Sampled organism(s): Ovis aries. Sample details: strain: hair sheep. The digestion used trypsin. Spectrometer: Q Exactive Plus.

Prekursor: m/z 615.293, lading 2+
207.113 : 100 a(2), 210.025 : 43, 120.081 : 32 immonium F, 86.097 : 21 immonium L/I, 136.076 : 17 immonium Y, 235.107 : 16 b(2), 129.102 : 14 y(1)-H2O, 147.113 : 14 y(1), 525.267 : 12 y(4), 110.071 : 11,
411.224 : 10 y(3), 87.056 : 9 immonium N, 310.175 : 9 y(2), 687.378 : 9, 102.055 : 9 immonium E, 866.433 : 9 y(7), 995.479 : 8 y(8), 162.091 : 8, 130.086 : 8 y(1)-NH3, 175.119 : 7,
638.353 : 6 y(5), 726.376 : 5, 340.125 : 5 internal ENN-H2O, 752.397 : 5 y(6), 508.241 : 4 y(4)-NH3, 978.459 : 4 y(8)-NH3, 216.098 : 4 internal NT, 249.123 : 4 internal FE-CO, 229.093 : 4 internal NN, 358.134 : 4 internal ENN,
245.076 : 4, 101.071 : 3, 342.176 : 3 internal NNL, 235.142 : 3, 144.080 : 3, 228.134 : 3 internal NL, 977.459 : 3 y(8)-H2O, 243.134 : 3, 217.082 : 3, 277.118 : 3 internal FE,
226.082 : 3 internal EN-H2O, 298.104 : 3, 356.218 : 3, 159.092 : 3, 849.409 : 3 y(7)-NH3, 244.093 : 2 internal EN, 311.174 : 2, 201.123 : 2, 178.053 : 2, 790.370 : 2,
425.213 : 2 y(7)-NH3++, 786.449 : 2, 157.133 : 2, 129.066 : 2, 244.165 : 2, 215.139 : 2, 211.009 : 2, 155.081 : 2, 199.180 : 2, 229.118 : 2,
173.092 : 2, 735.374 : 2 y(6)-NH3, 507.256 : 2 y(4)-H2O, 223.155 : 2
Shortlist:
1. SFENNLNTYK [0.99]
Molecular formula: C54H80N14O19
Calculated mass: 1228.5724 Da
Measured neutral mass: 1228.571 Da
Stretches of unproven order: S1-F2